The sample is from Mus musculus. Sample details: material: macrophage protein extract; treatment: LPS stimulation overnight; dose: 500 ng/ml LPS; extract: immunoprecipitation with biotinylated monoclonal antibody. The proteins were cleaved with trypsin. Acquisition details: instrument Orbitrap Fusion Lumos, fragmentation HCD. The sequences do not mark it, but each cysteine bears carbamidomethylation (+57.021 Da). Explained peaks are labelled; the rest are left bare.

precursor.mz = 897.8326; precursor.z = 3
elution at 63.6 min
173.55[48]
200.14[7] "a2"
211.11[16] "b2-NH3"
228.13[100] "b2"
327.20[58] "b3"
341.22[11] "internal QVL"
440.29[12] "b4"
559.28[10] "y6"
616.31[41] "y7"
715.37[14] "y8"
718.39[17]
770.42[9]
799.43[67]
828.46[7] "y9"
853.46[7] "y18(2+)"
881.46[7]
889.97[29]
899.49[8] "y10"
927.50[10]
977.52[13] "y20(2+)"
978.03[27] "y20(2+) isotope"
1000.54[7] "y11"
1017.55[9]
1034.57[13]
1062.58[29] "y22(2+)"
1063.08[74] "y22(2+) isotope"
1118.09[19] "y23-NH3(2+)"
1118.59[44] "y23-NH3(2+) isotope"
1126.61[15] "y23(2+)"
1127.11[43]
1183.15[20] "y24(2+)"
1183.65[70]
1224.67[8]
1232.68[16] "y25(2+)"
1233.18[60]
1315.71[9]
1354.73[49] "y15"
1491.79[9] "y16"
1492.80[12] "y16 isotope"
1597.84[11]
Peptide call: VQVLQGLTFTLHPGTVTALVGPNGSGK [almost certain]
Formula: C121H199N33O36; Precursor error: +0.2 ppm; Bonds covered: 14 of 26; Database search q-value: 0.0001; From protein: Antigen peptide transporter 1 (Tap1, P21958); Location: 494-520; Protein's organism: Mus musculus; Precursor neutral mass: 2690.476 Da; Order not shown by the fragments: V1-Q2, G6-L7, T8-F9, T10-L11, P13-V16, P22-K27